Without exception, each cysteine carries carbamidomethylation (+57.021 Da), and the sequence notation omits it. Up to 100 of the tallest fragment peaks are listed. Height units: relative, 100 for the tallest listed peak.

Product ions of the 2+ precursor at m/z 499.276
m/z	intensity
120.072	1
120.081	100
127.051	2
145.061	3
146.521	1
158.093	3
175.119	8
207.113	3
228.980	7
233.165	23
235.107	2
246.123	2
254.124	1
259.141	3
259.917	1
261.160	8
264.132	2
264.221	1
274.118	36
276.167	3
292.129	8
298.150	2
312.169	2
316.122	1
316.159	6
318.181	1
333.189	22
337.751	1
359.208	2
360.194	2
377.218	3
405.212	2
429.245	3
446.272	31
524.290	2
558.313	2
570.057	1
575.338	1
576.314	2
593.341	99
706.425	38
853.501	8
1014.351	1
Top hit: GSFIFLGTR, high
Molecular formula: C47H72N12O12 | Calculated monoisotopic mass: 996.5393 Da | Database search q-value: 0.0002 | Precursor neutral mass: 996.537 Da | Order not shown by the fragments: G1-S2
What each peak is: 120.081 is immonium F | 593.341 is y5 | 706.425 is y6 | 274.118 is b3-H2O | 446.272 is y4 | 233.165 is int. FI-CO | 333.189 is y3 | 175.119 is y1 | 292.129 is b3 | 261.160 is int. FI | 853.501 is y7 | 316.159 is y3-NH3 | 145.061 is b2 | 158.093 is y1-NH3 | 377.218 is a4 | 429.245 is y4-NH3 | 276.167 is y2 | 207.113 is int. SF-CO | 259.141 is y2-NH3 | 576.314 is y5-NH3 | 235.107 is int. SF | 127.051 is b2-H2O | 264.132 is a3 | 405.212 is b4 | 318.181 is int. FLG

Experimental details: Conditions of this sample: organism: Metallosphaera javensis; material: whole cells; treatment: none (host monoculture). Peptides were generated by digestion with trypsin. Instrument and fragmentation method: Orbitrap Exploris 480, HCD.